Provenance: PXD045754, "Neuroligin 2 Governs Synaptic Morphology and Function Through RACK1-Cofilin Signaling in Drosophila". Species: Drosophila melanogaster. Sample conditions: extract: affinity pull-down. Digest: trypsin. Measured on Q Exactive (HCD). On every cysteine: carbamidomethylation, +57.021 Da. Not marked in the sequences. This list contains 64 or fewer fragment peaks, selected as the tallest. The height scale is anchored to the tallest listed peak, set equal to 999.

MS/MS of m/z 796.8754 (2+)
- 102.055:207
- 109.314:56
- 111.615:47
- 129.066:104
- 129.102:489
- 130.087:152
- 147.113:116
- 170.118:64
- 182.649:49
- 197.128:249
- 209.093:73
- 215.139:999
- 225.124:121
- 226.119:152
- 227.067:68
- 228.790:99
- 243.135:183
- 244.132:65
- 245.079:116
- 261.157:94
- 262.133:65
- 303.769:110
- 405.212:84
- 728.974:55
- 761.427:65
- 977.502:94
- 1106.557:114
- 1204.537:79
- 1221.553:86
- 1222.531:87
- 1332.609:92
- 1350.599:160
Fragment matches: 102.06 is a1+; 129.10 is y1-H2O+; 130.09 is y1-NH3+; 147.11 is y1+; 215.14 is a2+; 225.12 is b2-H2O+; 227.07 is internal-ED-H2O; 243.14 is b2+; 244.13 is y2-NH3+; 245.08 is internal-ED; 261.16 is y2+; 405.21 is y4+; 761.43 is y7+; 977.50 is y9+; 1106.56 is y10+; 1204.54 is y11-NH3+; 1221.55 is y11+; 1332.61 is b12+; 1350.60 is y12+
First choice: EIEDETDRVTGSNK (99%)
Matched intensity: 74%; Bond coverage: 8 of 13; Order taken from the database: E1-I2, T6-D7, R8-T10, G11-S12